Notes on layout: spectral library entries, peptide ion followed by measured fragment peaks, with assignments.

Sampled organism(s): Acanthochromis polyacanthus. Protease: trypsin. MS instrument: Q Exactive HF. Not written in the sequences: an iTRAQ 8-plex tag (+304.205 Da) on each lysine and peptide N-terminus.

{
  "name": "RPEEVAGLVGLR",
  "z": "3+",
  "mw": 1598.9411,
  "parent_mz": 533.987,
  "masses": [102.055,110.072,112.087,136.076,139.087,141.103,143.100,145.111,147.108,149.116,153.109,157.097,158.092,159.104,160.088,161.110,163.098,165.117,166.101,175.119,201.183,203.184,205.191,219.194,223.201,305.210,322.236,345.224,368.224,376.245,418.294,420.236,444.287,451.314,475.317,614.399,685.439,784.496,1043.574,1139.645],
  "heights": [18.7,69.0,20.1,33.3,30.3,15.1,42.9,35.8,30.1,21.2,15.8,19.3,22.3,24.1,38.1,34.6,33.5,26.7,23.0,100.0,92.0,18.8,31.1,65.5,23.4,46.3,20.4,15.4,25.2,30.3,20.3,22.1,45.8,46.4,20.4,31.3,33.0,17.8,18.1,14.8],
  "ann": ["imm(E)","","imm(R-17)","","","","","","","","","","y1-17","","","","","","","y1","","","","","","","","y3","","","","","y4","","","y6","y7","y8","b7","y11"]
}
Match probability: 99%

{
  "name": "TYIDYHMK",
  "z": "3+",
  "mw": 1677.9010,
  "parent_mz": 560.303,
  "masses": [101.071,110.072,136.076,139.087,141.092,141.103,143.100,145.110,147.108,149.116,157.097,158.092,159.104,160.088,161.111,162.094,163.098,165.118,166.061,166.101,175.119,201.183,203.183,205.190,219.193,221.194,223.201,301.128,305.210,323.221,388.243,406.257,418.292,442.267,451.316,569.325,582.357,797.431,815.431,960.496],
  "heights": [4.6,100.0,27.5,17.8,6.1,10.5,23.7,19.6,17.5,13.2,10.7,4.4,6.7,9.6,17.6,6.0,10.6,9.2,3.7,6.1,18.6,69.5,13.3,23.9,41.4,7.5,14.3,7.2,15.9,10.2,4.4,5.9,4.0,4.4,34.4,8.2,22.5,20.2,8.5,5.3],
  "ann": ["","imm(H)","imm(Y)","","","","","","","","","","","","","","","","","","","","","","","","","","intact tag","","","b1","","","y1","b2","y2","b4","","b5"]
}
Match probability: 90%